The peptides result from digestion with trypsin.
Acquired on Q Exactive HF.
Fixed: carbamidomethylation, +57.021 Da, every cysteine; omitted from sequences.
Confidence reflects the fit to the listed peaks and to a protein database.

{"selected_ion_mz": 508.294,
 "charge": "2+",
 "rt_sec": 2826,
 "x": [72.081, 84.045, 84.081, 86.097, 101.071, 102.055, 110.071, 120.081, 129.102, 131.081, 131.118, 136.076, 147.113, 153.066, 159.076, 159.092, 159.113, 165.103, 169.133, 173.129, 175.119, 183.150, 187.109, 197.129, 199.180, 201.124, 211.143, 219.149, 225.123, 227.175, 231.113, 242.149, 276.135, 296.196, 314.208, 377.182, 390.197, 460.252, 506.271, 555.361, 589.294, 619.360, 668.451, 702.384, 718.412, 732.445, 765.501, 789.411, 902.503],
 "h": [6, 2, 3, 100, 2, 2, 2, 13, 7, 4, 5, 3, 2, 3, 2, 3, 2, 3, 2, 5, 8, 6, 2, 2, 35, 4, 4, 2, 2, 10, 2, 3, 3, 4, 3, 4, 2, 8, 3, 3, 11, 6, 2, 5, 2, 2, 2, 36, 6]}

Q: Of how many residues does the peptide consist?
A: 9 residues.

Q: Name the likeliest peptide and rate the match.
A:
  ILSIEGVER, firm

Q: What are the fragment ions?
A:
72.081 → Imm-V
84.045 → Imm-E-18
86.097 → Imm-L/I
102.055 → Imm-E
173.129 → int. LS-28
175.119 → y(1)
199.180 → a(2)
201.124 → int. LS
227.175 → b(2)
296.196 → b(3)-18
314.208 → b(3)
460.252 → y(4)
589.294 → y(5)
702.384 → y(6)
789.411 → y(7)
902.503 → y(8)

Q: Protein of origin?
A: Lrp/AsnC family transcriptional regulator (NMQ05_09290, A0ACD4B146, Microbacterium maritypicum), residues 123 to 131.